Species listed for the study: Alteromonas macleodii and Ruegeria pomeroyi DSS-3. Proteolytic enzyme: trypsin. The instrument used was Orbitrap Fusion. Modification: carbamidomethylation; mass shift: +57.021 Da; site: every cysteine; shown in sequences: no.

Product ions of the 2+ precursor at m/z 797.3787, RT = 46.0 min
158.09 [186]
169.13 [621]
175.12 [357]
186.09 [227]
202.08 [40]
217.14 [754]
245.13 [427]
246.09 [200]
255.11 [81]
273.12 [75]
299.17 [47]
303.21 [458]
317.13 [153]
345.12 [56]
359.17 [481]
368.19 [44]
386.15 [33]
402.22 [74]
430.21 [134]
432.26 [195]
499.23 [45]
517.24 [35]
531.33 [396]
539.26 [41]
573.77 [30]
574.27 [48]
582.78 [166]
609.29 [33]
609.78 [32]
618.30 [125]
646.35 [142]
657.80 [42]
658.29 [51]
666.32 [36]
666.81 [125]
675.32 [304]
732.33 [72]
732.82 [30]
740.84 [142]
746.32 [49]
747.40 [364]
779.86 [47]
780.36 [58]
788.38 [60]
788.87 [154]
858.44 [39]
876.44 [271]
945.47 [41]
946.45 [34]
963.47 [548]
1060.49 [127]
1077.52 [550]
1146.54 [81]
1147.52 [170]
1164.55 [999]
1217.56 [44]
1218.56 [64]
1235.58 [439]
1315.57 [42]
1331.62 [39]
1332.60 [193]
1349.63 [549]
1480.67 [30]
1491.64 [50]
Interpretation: LMNASNSETDVEKR [high]
Molecular formula: C63H108N20O26S | Monoisotopic mass: 1592.7464 Da | Cleavages seen: 13 of 13 | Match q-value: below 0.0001 | Organism: Ruegeria pomeroyi | Residues whose order the peaks leave open: none
Matched peaks:
y1-NH3	158.09
y1	175.12
int NA	186.09
int SN	202.08
a2	217.14
b2	245.13
int MN	246.09
int NAS-H2O	255.11
int NAS	273.12
y2	303.21
int MNA	317.13
b3	359.17
a4	402.22
b4	430.21
y3	432.26
b5-H2O	499.23
b5	517.24
y4	531.33
y9^2	539.26
y10-H2O^2	573.77
y10-NH3^2	574.27
y10^2	582.78
y11-H2O^2	609.29
y11-NH3^2	609.78
y11^2	618.30
y5	646.35
y12-H2O^2	666.32
y12-NH3^2	666.81
y12^2	675.32
y13-NH3^2	732.33
y13^2	740.84
y6	747.40
precursor-H2O^2	788.38
precursor-NH3^2	788.87
y7-H2O	858.44
y7	876.44
y8-H2O	945.47
y8-NH3	946.45
y8	963.47
y9-NH3	1060.49
y9	1077.52
y10-H2O	1146.54
y10-NH3	1147.52
y10	1164.55
y11-NH3	1218.56
y11	1235.58
y12-H2O	1331.62
y12-NH3	1332.60
y12	1349.63
y13	1480.67